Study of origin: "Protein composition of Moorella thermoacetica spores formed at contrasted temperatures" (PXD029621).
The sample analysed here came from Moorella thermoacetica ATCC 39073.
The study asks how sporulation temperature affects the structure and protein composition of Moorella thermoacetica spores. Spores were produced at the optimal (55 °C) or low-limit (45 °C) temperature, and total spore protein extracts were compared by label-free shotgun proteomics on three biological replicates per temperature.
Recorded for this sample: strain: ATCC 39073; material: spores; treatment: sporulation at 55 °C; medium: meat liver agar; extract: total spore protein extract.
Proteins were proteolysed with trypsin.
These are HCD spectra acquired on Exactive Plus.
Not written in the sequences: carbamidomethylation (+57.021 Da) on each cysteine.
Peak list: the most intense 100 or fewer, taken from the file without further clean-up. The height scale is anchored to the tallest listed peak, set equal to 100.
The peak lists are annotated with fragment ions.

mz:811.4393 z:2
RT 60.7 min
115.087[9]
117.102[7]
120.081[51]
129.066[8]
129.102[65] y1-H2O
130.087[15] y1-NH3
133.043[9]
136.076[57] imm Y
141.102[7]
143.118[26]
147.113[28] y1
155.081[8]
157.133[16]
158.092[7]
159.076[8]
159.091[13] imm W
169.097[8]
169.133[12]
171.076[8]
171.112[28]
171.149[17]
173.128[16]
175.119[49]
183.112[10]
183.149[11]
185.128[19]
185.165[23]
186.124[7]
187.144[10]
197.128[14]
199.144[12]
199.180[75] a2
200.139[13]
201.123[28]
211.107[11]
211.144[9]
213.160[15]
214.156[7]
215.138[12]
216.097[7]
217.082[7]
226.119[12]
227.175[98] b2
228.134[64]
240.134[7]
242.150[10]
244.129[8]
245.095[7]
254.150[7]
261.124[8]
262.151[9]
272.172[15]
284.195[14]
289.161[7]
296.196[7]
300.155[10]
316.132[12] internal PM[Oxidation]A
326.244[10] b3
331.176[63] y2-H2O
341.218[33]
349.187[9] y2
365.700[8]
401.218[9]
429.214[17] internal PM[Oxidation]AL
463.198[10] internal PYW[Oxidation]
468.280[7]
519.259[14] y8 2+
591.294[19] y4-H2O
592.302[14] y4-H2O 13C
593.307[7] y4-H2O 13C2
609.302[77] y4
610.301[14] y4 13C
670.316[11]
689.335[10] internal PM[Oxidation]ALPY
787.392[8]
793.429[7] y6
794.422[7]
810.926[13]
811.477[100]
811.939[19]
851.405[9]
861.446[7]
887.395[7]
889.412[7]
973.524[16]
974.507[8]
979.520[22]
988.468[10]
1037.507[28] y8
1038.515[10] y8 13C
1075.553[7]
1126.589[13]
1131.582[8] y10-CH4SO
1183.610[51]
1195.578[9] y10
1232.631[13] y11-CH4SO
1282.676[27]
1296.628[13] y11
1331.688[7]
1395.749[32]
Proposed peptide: ILVTGTPM[Oxidation]ALPYW[Oxidation]K 85%; or another sequence or form 15%
Modified residues: oxidation on M8 and oxidation on W13 | Elemental formula: C77H120N16O20S | Calculated mass: 1620.8586 Da | Precursor mass error: +3.4 ppm | Bonds covered: 8 of 13 | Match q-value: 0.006 | Neutral mass: 1620.864 Da